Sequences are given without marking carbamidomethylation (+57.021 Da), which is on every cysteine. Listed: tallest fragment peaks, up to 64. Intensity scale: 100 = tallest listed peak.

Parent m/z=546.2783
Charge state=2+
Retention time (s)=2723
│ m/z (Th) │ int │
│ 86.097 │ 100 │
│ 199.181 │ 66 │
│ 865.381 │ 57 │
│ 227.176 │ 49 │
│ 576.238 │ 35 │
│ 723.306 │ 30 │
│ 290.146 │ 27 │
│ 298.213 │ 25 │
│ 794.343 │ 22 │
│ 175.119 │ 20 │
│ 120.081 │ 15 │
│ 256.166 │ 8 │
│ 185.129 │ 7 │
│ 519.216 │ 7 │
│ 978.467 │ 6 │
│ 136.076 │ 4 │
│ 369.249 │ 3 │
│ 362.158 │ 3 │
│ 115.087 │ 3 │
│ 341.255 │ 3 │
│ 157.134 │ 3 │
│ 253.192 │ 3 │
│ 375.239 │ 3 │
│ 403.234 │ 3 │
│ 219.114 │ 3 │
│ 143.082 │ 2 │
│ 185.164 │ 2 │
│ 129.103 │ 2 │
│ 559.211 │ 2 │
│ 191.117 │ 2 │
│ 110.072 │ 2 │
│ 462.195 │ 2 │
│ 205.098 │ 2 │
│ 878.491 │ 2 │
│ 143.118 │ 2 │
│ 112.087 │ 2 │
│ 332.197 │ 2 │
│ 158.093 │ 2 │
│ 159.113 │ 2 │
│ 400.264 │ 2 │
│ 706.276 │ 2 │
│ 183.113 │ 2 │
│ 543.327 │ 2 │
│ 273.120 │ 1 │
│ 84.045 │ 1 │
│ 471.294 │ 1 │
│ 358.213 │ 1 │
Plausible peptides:
#1 ILAAFGGGDDR - 0.99
Mods: none
Calculated monoisotopic mass: 1090.5407 Da
Backbone bonds with an ion: 9 of 10
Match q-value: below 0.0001
Organism: Paracoccus denitrificans
Precursor neutral mass: 1090.542 Da
Stretches of unproven order: G8-D9
Peak labels:
86.10	immonium L/I
199.18	a2
865.38	y9
227.18	b2
576.24	y6
723.31	y7
290.15	y2
298.21	b3
794.34	y8
175.12	y1
120.08	immonium F
256.17	internal-LAA
185.13	internal-LA
519.22	y5
978.47	y10
369.25	b4
362.16	y7(2+)
115.09	internal-AA-CO
341.26	a4
157.13	internal-LA-CO
403.23	internal-LAAF
219.11	internal-AF
143.08	internal-AA
559.21	y6-NH3
191.12	internal-AF-CO
462.20	y4
205.10	internal-FG
112.09	immonium R-NH3
158.09	y1-NH3
706.28	y7-NH3
273.12	y2-NH3

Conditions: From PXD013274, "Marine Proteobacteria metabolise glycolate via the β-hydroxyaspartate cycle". The material is from Paracoccus denitrificans PD1222. Conditions of this sample: strain: PD1222; material: cells; time: mid-exponential phase; extract: SDS lysate, tryptic peptides (SP3). Proteins were subjected to digestion with trypsin. Acquisition instrument: Q Exactive.